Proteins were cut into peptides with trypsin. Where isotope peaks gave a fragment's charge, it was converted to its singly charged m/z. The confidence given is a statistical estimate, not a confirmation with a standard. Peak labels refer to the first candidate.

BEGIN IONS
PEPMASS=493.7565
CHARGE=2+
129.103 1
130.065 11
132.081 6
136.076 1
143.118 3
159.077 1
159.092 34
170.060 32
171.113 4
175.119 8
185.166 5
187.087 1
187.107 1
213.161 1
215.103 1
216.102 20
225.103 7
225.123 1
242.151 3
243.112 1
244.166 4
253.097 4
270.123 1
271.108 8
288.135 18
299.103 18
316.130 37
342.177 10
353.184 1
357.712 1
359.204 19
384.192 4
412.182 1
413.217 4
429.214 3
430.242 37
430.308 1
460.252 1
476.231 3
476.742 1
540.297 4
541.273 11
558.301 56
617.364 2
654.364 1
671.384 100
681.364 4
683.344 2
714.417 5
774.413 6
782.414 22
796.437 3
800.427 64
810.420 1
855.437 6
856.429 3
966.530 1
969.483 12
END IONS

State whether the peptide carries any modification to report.
No, nothing to report.

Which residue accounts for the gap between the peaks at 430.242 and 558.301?
For a gap of 128.059, the match is glutamine (Q), with residue mass 128.059.

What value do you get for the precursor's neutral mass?
985.498 Da, i.e. (m/z − 1.00728) × 2.

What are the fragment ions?
y1 +R (175.119), y3 +PS (359.204), y4 +A (430.242), y5 +Q (558.301), y6 +I (671.384), y7 +E (800.427), b2 +WE (316.130), b3 +I (429.214), y3-NH3 (342.177), y4-NH3 (413.217), y5-NH3 (541.273), y6-NH3 (654.364), y7-H2O (782.414), a2 (288.135), internal IQ (242.151), immonium W (159.092)

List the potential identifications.
#1 WEIQAPSR (very high, 99%)

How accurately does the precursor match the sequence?
Since the calculated m/z is 493.7563, the error works out to +0.3 ppm.

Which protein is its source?
Calnexin (LOC113508548, A0A7E5X4Y7, Trichoplusia ni), residues 93 to 100.

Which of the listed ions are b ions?
b2 and b3.